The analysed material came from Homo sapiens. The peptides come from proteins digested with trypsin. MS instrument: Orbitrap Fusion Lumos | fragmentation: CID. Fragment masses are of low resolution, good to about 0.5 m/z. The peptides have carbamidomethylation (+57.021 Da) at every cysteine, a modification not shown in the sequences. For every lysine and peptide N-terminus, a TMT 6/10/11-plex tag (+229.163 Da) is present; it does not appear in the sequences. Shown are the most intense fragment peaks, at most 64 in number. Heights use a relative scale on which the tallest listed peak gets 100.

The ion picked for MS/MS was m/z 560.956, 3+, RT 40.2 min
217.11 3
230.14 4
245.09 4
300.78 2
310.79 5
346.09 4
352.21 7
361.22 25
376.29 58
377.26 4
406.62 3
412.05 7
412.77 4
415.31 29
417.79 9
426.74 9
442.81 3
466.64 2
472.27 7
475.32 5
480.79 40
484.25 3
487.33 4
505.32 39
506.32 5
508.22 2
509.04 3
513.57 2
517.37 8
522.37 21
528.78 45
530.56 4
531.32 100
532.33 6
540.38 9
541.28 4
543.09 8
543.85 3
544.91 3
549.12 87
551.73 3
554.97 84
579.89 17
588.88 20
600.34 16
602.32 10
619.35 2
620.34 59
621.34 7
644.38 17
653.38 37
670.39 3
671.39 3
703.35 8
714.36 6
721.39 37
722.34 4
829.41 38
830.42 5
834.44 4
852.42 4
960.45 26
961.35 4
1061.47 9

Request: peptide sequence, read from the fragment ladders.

For precursor m/z 560.956 and charge 3+: neutral mass 1679.846 Da.

The y-ion series, read from the C-terminus, with a start of 19.018 (water plus a proton):
y1 376.29: +357.27 = K(+229.16)
y2 505.32: +129.03 = E
y3 620.34: +115.02 = D
y4 721.39: +101.05 = T
y5 852.42: +131.03 = M
MH+ exceeds the last y ion by 828.43, corresponding to a gap that this step does not resolve

Series: b; read from: N-terminus; start: a proton (1.007):
b2 472.27: +471.26 = perhaps E + L/I, or N + Q, after taking off the terminal +229.16 (order unknown)
b3 600.34: +128.07 = Q
b4 714.36: +114.02 = N
b5 829.41: +115.05 = D
b6 960.45: +131.04 = M
b7 1061.47: +101.02 = T
Subtracting water and the last b ion from MH+: 601.37 = a gap that this step does not resolve

Combined: <471.26>QNDMTDEK. These steps give only the mass of each gap.

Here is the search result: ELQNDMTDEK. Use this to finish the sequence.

471.26 = (+229.16)-EL (calculated 471.290)
The peptide's calculated mass is 1679.844 Da.

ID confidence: confident
Identified fragments:
- y3++, 310.79
- y4++, 361.22
- y1, 376.29
- y1 iso1, 377.26
- b5++, 415.31
- y5-H2O++, 417.79
- y5++, 426.74
- b2, 472.27
- b6++, 480.79
- y6++, 484.25
- y2-H2O, 487.33
- y2, 505.32
- y2 iso1, 506.32
- b7-H2O++, 522.37
- b7++, 531.32
- precursor-H2O+++, 554.97
- b8-H2O++, 579.89
- b8++, 588.88
- b3, 600.34
- y3-H2O, 602.32
- y3, 620.34
- y3 iso1, 621.34
- b9-H2O++, 644.38
- b9++, 653.38
- y4-H2O, 703.35
- b4, 714.36
- y4, 721.39
- y4 iso1, 722.34
- b5, 829.41
- b5 iso1, 830.42
- y5-H2O, 834.44
- y5, 852.42
- b6, 960.45
- b6 iso1, 961.35
- b7, 1061.47